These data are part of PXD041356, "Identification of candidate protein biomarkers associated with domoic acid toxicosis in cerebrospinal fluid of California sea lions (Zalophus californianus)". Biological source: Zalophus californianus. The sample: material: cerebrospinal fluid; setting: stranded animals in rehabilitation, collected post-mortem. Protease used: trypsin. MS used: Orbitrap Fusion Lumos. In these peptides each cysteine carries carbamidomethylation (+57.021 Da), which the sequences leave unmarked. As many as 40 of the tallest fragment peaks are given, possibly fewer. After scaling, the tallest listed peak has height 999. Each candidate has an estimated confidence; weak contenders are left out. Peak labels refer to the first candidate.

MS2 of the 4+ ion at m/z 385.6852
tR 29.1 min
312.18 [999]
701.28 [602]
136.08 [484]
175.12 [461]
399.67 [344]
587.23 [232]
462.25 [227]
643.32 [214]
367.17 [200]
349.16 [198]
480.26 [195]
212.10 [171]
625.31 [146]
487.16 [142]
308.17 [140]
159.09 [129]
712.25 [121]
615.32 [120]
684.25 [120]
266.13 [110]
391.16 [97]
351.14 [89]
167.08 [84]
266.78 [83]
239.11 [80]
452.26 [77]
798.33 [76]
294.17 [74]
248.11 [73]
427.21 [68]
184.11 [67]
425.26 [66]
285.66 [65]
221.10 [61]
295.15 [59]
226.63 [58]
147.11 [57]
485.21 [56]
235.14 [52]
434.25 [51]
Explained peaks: 175.12 y1 +R, 312.18 y2 +H, 427.21 y3 +D, 587.23 y4 +C, 701.28 y5 +N, 351.14 y5++, 798.33 y6 +P, 399.67 y6++, 266.78 y6+++, 266.13 b3 +GAH, 367.17 b4 +T, 480.26 b5 +L, 643.32 b6 +Y, 294.17 y2-H2O, 295.15 y2-NH3, 684.25 y5-NH3, 391.16 y6-NH3++, 248.11 b3-H2O, 349.16 b4-H2O, 462.25 b5-H2O, 625.31 b6-H2O, 452.26 a5, 615.32 a6, 184.11 internal PN-CO, 212.10 internal PN, 221.10 internal HT-H2O, 239.11 internal HT, 487.16 internal PNCD, 136.08 Y immonium
Candidate peptides:
1) GAHTLYVPNCDHR (near certain, 99%)
Modifications: only the fixed ones | Molecular formula: C65H98N22O20S | Mass error: +4.4 ppm | Matched intensity: 87% | Cleavages seen: 10 of 12 | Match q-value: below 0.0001 | Source protein: Insulin-like growth factor-binding protein 6 (IGFBP6, A0A6J2D0S0) | Position in protein: 228-240 | Taxon: Zalophus californianus | Order not fixed by the main ion series: G1-H3